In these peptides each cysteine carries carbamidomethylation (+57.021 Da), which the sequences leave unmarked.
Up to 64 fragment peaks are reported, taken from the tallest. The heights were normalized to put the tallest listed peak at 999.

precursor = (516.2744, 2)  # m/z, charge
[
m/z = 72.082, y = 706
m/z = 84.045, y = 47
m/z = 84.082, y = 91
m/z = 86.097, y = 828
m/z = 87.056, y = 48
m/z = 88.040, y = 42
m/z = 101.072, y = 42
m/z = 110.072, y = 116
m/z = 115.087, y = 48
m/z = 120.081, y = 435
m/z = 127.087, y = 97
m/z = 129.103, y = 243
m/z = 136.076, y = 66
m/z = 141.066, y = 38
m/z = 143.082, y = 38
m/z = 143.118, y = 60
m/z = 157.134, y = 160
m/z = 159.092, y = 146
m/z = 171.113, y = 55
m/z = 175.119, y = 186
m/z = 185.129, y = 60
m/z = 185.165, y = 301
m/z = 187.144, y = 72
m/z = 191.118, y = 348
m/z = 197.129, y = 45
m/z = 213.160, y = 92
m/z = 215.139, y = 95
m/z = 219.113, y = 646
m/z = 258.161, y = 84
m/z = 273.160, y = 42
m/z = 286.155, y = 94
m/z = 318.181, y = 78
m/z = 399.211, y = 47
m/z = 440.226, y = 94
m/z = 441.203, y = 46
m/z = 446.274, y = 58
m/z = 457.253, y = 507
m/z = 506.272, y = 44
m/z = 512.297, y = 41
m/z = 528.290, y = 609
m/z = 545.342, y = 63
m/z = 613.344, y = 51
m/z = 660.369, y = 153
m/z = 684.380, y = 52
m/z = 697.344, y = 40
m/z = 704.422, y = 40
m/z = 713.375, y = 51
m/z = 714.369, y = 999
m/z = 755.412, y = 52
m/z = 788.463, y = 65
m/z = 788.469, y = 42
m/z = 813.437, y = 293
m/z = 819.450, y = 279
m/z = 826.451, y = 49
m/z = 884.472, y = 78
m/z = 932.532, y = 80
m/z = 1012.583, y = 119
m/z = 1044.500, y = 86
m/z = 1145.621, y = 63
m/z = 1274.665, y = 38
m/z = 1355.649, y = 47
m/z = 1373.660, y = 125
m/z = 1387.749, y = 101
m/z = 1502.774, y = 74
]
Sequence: FAVWAPNAR
Assignment confidence: 0.99
Modifications: none
Formula: C49H70N14O11
Monoisotopic mass: 1030.5348 Da
Explained intensity: 55%
Cleavages seen: 6 of 8
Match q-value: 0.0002
Observed mass: 1030.534 Da
Stretches of unproven order: P6-A8
Fragment annotation: 72.082 (immonium V); 87.056 (immonium N); 120.081 (immonium F); 143.118 (int(AV-CO)); 159.092 (immonium W); 171.113 (int(AV)); 175.119 (y(1)); 191.118 (a(2)); 219.113 (b(2)); 258.161 (int(VW-CO)); 286.155 (int(VW)); 318.181 (b(3)); 440.226 (y(4)-NH3); 457.253 (y(4)); 528.290 (y(5)); 697.344 (y(6)-NH3); 714.369 (y(6)); 813.437 (y(7)); 884.472 (y(8))

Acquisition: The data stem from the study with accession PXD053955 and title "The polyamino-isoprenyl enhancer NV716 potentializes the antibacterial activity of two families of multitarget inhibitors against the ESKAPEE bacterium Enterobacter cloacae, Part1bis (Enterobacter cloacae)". Taxon: Enterobacter cloacae. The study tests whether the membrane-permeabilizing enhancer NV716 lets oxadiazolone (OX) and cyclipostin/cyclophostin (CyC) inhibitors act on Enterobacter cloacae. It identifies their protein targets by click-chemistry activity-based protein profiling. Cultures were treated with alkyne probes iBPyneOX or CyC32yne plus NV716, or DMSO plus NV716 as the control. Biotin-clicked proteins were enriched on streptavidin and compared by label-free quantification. Recorded for this sample: strain: ATCC 23355; material: cell lysate; extract: streptavidin enrichment of click-labelled proteins. The proteins were cleaved with trypsin. Data were collected on Q Exactive Plus. Fragment peaks have been charge-reduced to 1+ wherever their charge could be determined.